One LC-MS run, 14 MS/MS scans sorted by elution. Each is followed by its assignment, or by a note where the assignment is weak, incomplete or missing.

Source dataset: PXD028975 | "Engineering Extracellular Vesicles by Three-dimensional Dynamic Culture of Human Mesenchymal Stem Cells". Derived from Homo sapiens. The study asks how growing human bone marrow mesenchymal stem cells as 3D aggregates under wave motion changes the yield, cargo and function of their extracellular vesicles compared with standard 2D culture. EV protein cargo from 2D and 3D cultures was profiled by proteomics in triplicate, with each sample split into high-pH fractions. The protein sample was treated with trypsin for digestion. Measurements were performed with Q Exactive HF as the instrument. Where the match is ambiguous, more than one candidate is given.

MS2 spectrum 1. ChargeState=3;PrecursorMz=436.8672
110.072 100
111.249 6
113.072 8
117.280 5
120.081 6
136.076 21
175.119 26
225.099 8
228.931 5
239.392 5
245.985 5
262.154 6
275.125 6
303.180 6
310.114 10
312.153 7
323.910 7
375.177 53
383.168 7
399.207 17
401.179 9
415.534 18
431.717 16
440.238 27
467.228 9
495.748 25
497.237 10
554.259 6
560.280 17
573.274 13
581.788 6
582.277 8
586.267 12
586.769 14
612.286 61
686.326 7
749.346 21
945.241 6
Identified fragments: 175.12 = y1 +R | 303.18 = y2 +Q | 440.24 = y3 +H | 612.29 = y5 +GD | 749.35 = y6 +H | 375.18 = y6^2 | 431.72 = y7^2 +L | 495.75 = y9^2 +GA | 383.17 = b5-CH4SO | 415.53 = prec-CH4SO^3 | 310.11 = int HGD | 110.07 = imm(H)
Call: M[Oxidation]GNGALHGDHQR
Assignment confidence: near certain
Calculated mass: 1307.5789 Da
Share of listed intensity explained: 62%

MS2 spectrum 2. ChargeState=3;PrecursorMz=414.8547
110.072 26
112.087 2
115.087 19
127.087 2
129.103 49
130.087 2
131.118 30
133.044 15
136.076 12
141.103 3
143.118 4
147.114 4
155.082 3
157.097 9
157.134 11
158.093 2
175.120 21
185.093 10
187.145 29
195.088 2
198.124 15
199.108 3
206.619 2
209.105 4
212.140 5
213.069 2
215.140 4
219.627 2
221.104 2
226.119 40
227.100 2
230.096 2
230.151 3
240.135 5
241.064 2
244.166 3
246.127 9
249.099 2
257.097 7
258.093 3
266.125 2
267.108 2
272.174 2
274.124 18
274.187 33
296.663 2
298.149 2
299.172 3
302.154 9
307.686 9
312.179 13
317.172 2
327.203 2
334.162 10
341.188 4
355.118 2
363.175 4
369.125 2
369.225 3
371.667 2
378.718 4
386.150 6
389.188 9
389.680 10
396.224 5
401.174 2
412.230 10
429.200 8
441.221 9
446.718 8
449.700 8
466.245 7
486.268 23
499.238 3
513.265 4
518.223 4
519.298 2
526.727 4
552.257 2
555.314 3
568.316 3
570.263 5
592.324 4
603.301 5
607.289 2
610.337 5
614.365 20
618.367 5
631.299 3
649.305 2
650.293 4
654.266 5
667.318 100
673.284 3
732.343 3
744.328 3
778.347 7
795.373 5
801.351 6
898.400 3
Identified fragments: 175.12 = y1 +R | 673.28 = y6 | 744.33 = y7 +A | 801.35 = y8 +G | 401.17 = y8^2 | 898.40 = y9 +P | 449.70 = y9^2 | 499.24 = b5 | 570.26 = b6 +A | 158.09 = y1-NH3 | 552.26 = b6-H2O | 157.13 = a2 | 110.07 = imm(H) | 112.09 = imm(R-NH3) | 133.04 = imm(C(cam))
Call: LAC[Carbamidomethyl]PGAC[Carbamidomethyl]SGHGR
Assignment confidence: very likely
Calculated mass: 1241.5394 Da
Share of listed intensity explained: 14%

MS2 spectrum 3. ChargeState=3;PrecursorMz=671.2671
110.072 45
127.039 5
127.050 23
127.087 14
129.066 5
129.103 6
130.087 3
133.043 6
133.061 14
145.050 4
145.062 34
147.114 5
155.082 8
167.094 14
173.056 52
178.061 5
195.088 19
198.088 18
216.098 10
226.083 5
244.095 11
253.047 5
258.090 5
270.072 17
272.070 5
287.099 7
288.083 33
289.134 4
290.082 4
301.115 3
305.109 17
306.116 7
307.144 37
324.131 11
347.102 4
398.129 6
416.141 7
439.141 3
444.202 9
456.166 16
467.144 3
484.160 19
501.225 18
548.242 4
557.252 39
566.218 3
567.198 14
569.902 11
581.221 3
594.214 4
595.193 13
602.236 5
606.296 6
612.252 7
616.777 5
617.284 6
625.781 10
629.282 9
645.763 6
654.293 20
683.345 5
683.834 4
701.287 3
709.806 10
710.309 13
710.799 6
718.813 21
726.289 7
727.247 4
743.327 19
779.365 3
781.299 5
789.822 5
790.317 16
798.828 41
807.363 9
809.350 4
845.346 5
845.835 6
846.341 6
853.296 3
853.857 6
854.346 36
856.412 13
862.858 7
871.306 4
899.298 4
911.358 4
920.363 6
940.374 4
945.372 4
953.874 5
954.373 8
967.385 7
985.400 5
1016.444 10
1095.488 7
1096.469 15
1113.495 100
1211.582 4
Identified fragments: 147.11 = y1 +K | 307.14 = y2 +C[Carbamidomethyl] | 654.29 = y11^2 | 718.81 = y12^2 +E | 798.83 = y13^2 +C[Carbamidomethyl] | 862.86 = y14^2 +Q | 920.36 = y15^2 +D | 173.06 = b2 +DG | 288.08 = b3 +D | 416.14 = b4 +Q | 129.10 = y1-H2O | 130.09 = y1-NH3 | 289.13 = y2-H2O | 709.81 = y12-H2O^2 | 710.31 = y12-NH3^2 | 789.82 = y13-H2O^2 | 790.32 = y13-NH3^2 | 853.86 = y14-H2O^2 | 854.35 = y14-NH3^2 | 911.36 = y15-H2O^2 | 940.37 = y16-NH3^2 | 270.07 = b3-H2O | 398.13 = b4-H2O | 145.06 = a2 | 301.12 = int GDQ | 133.04 = imm(C(cam))
Call: DGDQC[Carbamidomethyl]ETSPC[Carbamidomethyl]QNQGKC[Carbamidomethyl]K
Assignment confidence: very likely
Calculated mass: 2010.7830 Da
Share of listed intensity explained: 35%

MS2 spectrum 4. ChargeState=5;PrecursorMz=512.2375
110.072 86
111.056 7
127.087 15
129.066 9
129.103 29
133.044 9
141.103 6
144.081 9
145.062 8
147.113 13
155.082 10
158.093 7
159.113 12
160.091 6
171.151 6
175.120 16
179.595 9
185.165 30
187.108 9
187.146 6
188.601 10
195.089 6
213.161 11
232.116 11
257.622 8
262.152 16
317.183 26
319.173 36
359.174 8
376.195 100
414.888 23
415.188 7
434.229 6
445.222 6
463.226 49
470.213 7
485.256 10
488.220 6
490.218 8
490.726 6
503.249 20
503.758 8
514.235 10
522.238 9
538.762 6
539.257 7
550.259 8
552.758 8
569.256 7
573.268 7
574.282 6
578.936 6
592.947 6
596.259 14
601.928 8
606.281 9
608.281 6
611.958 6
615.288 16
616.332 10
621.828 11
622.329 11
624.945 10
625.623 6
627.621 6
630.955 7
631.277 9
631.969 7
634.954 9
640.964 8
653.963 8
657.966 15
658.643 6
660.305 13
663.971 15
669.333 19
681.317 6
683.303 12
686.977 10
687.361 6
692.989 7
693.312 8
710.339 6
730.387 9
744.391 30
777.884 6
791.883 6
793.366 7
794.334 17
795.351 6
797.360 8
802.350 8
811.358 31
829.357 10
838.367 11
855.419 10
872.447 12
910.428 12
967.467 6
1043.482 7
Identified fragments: 175.12 = y1 +R | 262.15 = y2 +S | 319.17 = y3 +G | 160.09 = y3^2 | 376.20 = y4 +G | 188.60 = y4^2 | 463.23 = y5 +S | 232.12 = y5^2 | 550.26 = y6 +S | 838.37 = y10 | 488.22 = y11^2 +H | 187.11 = b2 +VS | 910.43 = b8 | 552.76 = b10^2 +GH | 592.95 = b16^3 | 611.96 = b17^3 +G | 640.96 = b18^3 +S | 158.09 = y1-NH3 | 179.60 = y4-H2O^2 | 159.11 = a2 | 110.07 = imm(H)
Call: VSTHDQELGHLNNHHGGSSSSGGSR
Assignment confidence: near certain
Calculated mass: 2556.1450 Da
Share of listed intensity explained: 35%

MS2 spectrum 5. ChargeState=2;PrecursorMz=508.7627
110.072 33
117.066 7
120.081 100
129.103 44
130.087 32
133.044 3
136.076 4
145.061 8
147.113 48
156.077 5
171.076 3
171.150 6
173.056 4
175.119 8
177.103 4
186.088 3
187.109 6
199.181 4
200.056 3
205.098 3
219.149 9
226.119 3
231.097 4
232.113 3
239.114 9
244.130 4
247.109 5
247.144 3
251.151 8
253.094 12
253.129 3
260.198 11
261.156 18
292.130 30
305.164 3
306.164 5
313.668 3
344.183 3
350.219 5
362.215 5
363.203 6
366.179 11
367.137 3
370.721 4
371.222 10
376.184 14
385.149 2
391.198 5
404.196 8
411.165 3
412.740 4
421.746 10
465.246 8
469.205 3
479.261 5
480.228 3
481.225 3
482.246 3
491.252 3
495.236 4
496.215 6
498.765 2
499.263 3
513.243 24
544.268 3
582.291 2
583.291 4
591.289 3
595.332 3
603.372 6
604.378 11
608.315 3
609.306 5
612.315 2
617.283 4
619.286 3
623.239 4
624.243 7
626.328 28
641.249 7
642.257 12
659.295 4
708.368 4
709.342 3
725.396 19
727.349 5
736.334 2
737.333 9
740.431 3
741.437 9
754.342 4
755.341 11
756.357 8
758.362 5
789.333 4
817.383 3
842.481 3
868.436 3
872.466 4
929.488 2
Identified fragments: 147.11 = y1 +K | 261.16 = y2 +N | 376.18 = y3 +D | 513.24 = y4 +H | 626.33 = y5 +L | 313.67 = y5^2 | 725.40 = y6 +V | 363.20 = y6^2 | 872.47 = y7 +F | 929.49 = y8 +G | 465.25 = y8^2 | 145.06 = b2 +SG | 292.13 = b3 +F | 391.20 = b4 +V | 129.10 = y1-H2O | 130.09 = y1-NH3 | 244.13 = y2-NH3 | 495.24 = y4-H2O | 496.22 = y4-NH3 | 608.32 = y5-H2O | 609.31 = y5-NH3 | 708.37 = y6-NH3 | 117.07 = a2 | 177.10 = int GF-CO | 205.10 = int GF | 219.15 = int FV-CO | 247.14 = int FV | 251.15 = int LH | 253.09 = int HD | 350.22 = int VLH | 366.18 = int LHD | 367.14 = int HDN | 110.07 = imm(H) | 120.08 = imm(F)
Call: SGFVLHDNK
Assignment confidence: near certain
Calculated mass: 1015.5087 Da
Share of listed intensity explained: 62%

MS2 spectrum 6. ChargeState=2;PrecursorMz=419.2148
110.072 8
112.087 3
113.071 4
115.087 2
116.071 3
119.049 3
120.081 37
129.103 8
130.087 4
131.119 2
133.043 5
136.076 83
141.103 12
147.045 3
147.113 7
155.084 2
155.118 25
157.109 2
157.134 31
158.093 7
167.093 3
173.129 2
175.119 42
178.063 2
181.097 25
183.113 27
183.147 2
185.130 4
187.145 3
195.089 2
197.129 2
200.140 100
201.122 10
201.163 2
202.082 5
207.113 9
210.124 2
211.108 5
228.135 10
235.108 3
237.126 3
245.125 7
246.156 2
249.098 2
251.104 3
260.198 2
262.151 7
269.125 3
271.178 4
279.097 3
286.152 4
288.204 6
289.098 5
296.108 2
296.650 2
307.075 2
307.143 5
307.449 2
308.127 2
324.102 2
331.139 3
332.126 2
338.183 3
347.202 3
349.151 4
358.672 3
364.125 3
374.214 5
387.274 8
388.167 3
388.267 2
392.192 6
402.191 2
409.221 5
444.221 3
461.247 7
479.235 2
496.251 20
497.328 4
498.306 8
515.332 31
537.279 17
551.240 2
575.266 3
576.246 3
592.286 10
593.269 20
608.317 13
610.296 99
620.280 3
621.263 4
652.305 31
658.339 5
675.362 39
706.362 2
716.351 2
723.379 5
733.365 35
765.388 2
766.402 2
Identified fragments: nothing assigned
Call: no peptide assigned

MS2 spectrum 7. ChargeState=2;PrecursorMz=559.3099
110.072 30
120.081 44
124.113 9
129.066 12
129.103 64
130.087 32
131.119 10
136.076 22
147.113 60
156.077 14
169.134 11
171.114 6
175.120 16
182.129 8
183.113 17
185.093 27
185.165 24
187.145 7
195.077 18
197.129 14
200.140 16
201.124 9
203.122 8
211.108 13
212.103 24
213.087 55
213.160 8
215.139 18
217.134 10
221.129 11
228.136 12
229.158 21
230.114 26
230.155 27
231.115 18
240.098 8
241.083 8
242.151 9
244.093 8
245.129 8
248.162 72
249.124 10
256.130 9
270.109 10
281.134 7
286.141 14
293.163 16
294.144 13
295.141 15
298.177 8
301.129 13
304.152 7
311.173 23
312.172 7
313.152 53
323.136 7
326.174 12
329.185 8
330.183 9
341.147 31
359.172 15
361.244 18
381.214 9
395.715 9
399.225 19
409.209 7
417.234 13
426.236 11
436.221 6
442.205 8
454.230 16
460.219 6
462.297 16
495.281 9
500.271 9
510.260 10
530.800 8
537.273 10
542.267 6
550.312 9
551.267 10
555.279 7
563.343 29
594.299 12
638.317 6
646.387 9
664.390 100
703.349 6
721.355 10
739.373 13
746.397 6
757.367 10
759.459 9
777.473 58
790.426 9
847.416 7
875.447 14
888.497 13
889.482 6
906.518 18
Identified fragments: 147.11 = y1 +K | 361.24 = y3 +TL | 298.18 = y5^2 +FS | 888.50 = y7 +RH | 495.28 = y8^2 +T | 230.11 = b2 +QT | 757.37 = b6 | 129.10 = y1-H2O | 130.09 = y1-NH3 | 212.10 = b2-H2O | 213.09 = b2-NH3 | 739.37 = b6-H2O | 550.31 = prec-H2O^2 | 110.07 = imm(H) | 120.08 = imm(F)
Call: QTRHFSTLK
Assignment confidence: toss-up

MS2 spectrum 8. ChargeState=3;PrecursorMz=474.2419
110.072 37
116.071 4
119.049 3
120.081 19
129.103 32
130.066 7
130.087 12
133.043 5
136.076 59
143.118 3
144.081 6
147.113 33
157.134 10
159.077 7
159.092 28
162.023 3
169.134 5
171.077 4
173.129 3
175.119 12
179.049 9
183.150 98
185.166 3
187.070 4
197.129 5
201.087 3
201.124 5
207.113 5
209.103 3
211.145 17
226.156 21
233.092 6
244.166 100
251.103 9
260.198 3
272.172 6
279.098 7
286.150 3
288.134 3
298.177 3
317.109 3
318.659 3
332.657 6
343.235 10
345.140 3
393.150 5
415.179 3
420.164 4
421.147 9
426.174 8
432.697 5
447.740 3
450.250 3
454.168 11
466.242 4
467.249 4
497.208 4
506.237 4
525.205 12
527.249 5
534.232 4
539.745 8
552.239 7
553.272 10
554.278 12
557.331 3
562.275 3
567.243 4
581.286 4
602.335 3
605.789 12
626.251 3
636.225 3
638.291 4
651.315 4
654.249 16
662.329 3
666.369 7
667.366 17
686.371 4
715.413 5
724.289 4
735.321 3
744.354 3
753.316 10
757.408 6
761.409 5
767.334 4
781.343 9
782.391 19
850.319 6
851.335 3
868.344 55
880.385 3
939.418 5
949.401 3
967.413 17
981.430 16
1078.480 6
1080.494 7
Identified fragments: 147.11 = y1 +K | 244.17 = y2 +P | 343.24 = y3 +V | 1078.48 = b9 | 129.10 = y1-H2O | 130.09 = y1-NH3 | 226.16 = y2-H2O | 120.08 = imm(F) | 159.09 = imm(W)
Call: WFMAAVAWDVPK
Assignment confidence: very likely
Calculated mass: 1419.7009 Da
Share of listed intensity explained: 25%

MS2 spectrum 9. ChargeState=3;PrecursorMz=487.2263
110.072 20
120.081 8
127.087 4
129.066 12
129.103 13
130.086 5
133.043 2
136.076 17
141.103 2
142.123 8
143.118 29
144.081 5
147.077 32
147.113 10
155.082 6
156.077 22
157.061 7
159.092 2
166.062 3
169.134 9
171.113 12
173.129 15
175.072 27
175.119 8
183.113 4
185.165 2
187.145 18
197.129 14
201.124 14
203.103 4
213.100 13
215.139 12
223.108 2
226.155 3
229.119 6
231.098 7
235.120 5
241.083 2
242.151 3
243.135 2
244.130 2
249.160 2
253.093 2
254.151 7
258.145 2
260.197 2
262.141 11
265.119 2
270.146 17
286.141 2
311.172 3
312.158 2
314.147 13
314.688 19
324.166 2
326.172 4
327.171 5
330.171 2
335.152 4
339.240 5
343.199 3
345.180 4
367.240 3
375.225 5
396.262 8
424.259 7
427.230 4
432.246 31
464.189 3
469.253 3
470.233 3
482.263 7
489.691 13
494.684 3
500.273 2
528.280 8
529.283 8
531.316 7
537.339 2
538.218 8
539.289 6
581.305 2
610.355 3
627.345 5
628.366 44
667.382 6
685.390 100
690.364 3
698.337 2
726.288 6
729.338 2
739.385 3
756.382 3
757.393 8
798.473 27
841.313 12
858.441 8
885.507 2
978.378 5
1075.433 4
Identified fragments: 175.12 = y1 +R | 335.15 = y2 +C[Carbamidomethyl] | 464.19 = y3 +E | 726.29 = y5 +FD | 841.31 = y6 +D | 978.38 = y7 +H | 489.69 = y7^2 | 1075.43 = y8 +P | 538.22 = y8^2 | 171.11 = b2 +AV | 367.24 = b4-H2O | 143.12 = a2 | 110.07 = imm(H) | 120.08 = imm(F) | 133.04 = imm(C(cam))
Call: AVITPHDFDEC[Carbamidomethyl]R
Assignment confidence: near certain
Calculated mass: 1458.6562 Da
Share of listed intensity explained: 16%

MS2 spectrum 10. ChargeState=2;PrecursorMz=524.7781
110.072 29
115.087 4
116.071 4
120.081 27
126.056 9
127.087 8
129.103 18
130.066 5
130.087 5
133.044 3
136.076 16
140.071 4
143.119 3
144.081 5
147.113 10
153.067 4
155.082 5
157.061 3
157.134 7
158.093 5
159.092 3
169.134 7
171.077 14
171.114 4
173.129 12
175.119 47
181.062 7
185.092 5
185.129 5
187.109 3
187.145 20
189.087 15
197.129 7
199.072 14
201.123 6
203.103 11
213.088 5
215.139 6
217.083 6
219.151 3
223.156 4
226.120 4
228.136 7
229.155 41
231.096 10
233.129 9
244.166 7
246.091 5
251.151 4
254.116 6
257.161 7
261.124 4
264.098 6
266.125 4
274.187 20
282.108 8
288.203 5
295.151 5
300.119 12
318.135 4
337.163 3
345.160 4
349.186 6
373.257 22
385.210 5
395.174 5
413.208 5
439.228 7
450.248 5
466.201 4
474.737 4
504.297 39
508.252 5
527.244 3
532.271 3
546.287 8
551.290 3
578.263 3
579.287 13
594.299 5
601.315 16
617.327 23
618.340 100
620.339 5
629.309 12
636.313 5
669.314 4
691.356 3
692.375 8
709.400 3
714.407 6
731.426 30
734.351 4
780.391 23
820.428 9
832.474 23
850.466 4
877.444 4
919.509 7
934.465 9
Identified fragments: 175.12 = y1 +R | 274.19 = y2 +V | 373.26 = y3 +V | 504.30 = y4 +M | 618.34 = y5 +N | 731.43 = y6 +L | 832.47 = y7 +T | 919.51 = y8 +S | 217.08 = b2 +ES | 318.14 = b3 +T | 158.09 = y1-NH3 | 257.16 = y2-NH3 | 601.32 = y5-NH3 | 714.41 = y6-NH3 | 199.07 = b2-H2O | 300.12 = b3-H2O | 413.21 = b4-H2O | 527.24 = b5-H2O | 189.09 = a2 | 345.16 = int NMV
Call: ESTLNMVVR
Assignment confidence: near certain
Calculated mass: 1047.5383 Da
Share of listed intensity explained: 38%

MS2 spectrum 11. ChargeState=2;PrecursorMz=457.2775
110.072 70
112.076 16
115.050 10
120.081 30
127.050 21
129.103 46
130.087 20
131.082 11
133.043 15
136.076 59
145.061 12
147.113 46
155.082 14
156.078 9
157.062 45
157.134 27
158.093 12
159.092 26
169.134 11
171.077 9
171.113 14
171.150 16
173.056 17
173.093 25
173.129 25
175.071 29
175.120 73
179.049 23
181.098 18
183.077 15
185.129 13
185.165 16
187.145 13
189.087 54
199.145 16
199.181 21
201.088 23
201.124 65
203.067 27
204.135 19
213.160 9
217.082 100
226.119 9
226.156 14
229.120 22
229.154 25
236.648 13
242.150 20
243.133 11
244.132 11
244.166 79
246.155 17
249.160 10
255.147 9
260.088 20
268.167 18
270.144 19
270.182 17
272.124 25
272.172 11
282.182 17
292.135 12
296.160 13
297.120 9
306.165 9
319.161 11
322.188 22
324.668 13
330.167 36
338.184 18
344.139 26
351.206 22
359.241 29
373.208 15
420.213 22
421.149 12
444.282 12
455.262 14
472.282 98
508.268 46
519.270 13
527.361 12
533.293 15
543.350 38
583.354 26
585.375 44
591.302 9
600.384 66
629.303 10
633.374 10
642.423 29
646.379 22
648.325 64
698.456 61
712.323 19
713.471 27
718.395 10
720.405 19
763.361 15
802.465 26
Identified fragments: 175.12 = y1 +R | 246.16 = y2 +A | 359.24 = y3 +I | 600.38 = y5 +QL | 713.47 = y6 +I | 201.09 = b2 +EA | 158.09 = y1-NH3 | 583.35 = y5-NH3 | 183.08 = b2-H2O | 296.16 = b3-H2O | 173.09 = a2
Call: EAIQLIAR
Assignment confidence: likely

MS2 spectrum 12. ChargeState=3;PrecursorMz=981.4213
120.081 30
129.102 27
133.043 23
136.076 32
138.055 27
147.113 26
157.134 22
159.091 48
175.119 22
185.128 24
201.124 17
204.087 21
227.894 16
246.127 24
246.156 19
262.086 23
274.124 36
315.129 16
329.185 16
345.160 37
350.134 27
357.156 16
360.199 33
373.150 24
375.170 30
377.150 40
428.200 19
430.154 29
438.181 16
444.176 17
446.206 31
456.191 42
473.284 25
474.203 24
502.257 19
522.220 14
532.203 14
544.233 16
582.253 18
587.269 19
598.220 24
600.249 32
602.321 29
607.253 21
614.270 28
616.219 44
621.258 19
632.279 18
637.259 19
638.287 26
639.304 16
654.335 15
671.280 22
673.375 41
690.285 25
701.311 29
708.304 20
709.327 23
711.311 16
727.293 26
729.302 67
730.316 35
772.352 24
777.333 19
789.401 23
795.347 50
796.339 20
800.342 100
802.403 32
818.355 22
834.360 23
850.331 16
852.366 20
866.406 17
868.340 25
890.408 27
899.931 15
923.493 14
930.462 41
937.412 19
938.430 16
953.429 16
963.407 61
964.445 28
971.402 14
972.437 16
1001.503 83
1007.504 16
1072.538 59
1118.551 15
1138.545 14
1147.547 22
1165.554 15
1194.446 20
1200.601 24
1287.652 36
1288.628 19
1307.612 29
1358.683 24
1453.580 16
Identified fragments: 175.12 = y1 +R | 246.16 = y2 +A | 360.20 = y3 +N | 473.28 = y4 +I | 602.32 = y5 +E | 673.38 = y6 +A | 802.40 = y7 +E | 930.46 = y8 +Q | 1001.50 = y9 +A | 1072.54 = y10 +A | 1200.60 = y11 +Q | 1287.65 = y12 +S | 1358.68 = y13 +A | 532.20 = b9^2 | 1194.45 = b10 +M | 866.41 = y17-NH3^2 | 120.08 = b2-H2O^2 | 315.13 = int ADQ | 430.15 = int QDDA
Call: KQDDADQDM[Oxidation]MMAGMASQAAQEAEINAR
Assignment confidence: likely
Next best: KQDDADQDMM[Oxidation]MAGMASQAAQEAEINAR (long shot)
The peaks do not settle the modification site.

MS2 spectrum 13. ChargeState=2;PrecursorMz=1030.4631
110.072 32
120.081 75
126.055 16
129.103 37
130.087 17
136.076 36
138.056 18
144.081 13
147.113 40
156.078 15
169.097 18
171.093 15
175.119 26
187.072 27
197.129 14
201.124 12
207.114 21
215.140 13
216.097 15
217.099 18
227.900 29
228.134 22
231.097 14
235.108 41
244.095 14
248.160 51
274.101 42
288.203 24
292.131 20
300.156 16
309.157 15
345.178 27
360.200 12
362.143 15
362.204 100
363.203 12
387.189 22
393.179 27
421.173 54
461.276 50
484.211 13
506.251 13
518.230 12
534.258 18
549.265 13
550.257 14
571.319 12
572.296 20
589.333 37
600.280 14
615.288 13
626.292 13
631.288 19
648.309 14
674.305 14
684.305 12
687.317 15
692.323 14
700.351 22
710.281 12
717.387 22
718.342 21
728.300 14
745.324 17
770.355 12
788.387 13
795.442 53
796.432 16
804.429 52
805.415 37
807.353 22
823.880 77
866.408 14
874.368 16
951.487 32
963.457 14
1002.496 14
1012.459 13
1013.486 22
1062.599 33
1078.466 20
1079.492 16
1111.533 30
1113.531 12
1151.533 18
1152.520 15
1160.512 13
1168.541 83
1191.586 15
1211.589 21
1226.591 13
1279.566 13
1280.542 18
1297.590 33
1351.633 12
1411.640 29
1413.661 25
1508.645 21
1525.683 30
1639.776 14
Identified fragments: nothing assigned
Call: unidentified

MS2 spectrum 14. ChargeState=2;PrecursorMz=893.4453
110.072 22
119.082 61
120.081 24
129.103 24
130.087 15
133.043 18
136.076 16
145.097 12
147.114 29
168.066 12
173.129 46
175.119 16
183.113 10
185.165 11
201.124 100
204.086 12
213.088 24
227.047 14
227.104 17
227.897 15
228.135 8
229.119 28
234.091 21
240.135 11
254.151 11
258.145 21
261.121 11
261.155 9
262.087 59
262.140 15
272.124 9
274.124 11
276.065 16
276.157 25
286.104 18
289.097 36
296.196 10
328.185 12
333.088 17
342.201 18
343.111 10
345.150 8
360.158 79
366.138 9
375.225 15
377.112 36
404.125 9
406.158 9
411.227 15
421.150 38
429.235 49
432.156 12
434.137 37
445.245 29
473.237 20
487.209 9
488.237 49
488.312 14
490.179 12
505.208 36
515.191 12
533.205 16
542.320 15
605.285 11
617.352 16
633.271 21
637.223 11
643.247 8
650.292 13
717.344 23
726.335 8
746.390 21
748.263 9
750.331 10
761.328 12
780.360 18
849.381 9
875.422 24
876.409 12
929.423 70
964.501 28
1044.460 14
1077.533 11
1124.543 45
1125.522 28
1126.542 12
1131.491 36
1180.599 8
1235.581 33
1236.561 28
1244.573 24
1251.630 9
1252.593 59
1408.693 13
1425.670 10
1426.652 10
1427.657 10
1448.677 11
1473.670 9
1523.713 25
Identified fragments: 147.11 = y1 +K | 262.14 = y2 +D | 488.24 = y4 +PE | 717.34 = y7 +AGT | 929.42 = y9 +PD | 1044.46 = y10 +D | 1131.49 = y11 +S | 1244.57 = y12 +I | 201.12 = b2 +SL | 429.24 = b4 +LD | 542.32 = b5 +I | 129.10 = y1-H2O | 130.09 = y1-NH3 | 183.11 = b2-H2O | 296.20 = b3-H2O | 411.23 = b4-H2O | 173.13 = a2 | 342.20 = int LLD
Call: SLLDIISDPDAGTPEDK
Assignment confidence: near certain
Calculated mass: 1784.8680 Da
Share of listed intensity explained: 27%
Probable second peptide in the scan: TC[Carbamidomethyl]DGVQC[Carbamidomethyl]AFEELVEK (2+), giving 262.09 = b2 | 276.16 = y2 | 375.23 = y3 | 377.11 = b3 | 434.14 = b4 | 488.31 = y4 | 533.21 = b5 | 617.35 = y5 | 964.50 = y8 | 1252.59 = y10 | 1523.71 = y13